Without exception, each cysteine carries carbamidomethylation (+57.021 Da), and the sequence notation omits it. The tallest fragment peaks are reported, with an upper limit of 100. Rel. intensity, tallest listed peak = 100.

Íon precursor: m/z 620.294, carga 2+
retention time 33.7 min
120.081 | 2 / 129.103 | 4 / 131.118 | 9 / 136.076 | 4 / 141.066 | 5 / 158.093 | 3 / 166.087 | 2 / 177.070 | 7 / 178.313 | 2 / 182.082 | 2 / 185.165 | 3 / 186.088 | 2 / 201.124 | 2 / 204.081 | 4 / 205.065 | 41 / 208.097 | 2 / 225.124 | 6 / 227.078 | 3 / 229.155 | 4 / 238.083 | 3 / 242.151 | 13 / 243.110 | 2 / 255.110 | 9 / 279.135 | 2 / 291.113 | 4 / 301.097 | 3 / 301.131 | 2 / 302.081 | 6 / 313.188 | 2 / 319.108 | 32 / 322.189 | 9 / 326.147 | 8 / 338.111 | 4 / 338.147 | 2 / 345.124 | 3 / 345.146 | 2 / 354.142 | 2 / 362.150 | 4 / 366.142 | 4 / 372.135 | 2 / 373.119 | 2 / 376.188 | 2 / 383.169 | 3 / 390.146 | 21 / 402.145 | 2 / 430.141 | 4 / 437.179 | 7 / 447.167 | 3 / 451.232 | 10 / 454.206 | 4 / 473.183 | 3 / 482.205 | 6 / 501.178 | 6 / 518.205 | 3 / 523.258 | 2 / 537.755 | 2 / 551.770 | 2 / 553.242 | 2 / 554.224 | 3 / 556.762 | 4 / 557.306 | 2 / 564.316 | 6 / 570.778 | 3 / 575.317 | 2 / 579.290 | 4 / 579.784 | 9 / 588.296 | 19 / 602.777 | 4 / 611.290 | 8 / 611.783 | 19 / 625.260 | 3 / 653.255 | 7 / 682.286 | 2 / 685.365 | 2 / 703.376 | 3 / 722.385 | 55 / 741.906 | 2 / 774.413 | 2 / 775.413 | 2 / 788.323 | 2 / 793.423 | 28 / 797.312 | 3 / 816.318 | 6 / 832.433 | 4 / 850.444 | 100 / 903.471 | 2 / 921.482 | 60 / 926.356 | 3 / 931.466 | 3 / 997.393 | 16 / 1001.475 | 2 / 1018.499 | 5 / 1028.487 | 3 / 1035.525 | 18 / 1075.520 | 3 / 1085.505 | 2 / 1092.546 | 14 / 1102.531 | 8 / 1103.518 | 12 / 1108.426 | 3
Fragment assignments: 166.087 is y1, 322.189 is y2, 451.232 is y3, 564.316 is y4, 722.385 is y6, 793.423 is y7, 850.444 is y8, 921.482 is y9, 1035.525 is y10, 1092.546 is y11, 205.065 is b2, 319.108 is b3, 390.146 is b4, 447.167 is b5, 518.205 is b6, 537.755 is b11 2+, 775.413 is y7-H2O, 832.433 is y8-H2O, 903.471 is y9-H2O, 1018.499 is y10-NH3, 1075.520 is y11-NH3, 141.066 is b2-CH4SO, 255.110 is b3-CH4SO, 301.097 is b3-H2O, 302.081 is b3-NH3, 326.147 is b4-CH4SO, 372.135 is b4-H2O, 373.119 is b4-NH3, 383.169 is b5-CH4SO, 430.141 is b5-NH3, 454.206 is b6-CH4SO, 501.178 is b6-NH3, 177.070 is a2, 291.113 is a3, 362.150 is a4, 588.296 is precursor-CH4SO 2+, 611.290 is precursor-H2O 2+, 611.783 is precursor-NH3 2+, 158.093 is int. NA-CO, 186.088 is int. NA, 243.110 is int. GNA, 120.081 is immonium F
Best hit: M(+15.99)GNAGATGLERF - 99%
Mods: oxidation on M1
Elemental formula: C51H82N16O18S
Monoisotopic mass: 1238.5714 Da
Cleavages seen: 10 of 11
Protein: Collagen alpha-1(XV) chain (COL15A1, P39059)
Residues the ladder does not order: T7-G8

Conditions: Origin (species): Homo sapiens. The peptides result from digestion with chymotrypsin. The fragments were produced by HCD.